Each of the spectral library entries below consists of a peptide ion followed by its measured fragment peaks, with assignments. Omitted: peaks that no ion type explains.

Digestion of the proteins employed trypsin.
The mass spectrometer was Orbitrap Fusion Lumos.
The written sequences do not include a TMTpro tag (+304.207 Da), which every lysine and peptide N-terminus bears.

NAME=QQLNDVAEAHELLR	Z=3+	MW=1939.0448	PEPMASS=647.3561
       m/z        int assignment
--------------------------------
   110.071       0.10     imm(H)
   175.119       0.14         y1
   230.077       0.10 ND internal
   305.216       0.07 intact tag
   334.198       0.20       y5²⁺
   338.146       0.08 EAH internal
   343.161       0.10 LND internal
   369.717       0.10       y6²⁺
   401.287       0.16         y3
   433.274       0.64         b1
   469.757       0.09       y8²⁺
   530.330       0.23         y4
   533.338       0.10         a2
   561.333       1.00         b2
   667.389       0.33         y5
   674.417       0.30         b3
   738.426       0.44         y6
   788.461       0.08         b4
   849.458       0.07     y7-H2O
   867.469       0.41         y7
   886.463       0.07     b5-NH3
   903.487       0.64         b5
   938.505       0.79         y8
  1002.556       0.06         b6
  1037.574       0.16         y9
  1152.601       0.14        y10
  1266.645       0.14        y11
  1267.647       0.14   y11 iso1
Posterior probability: 0.99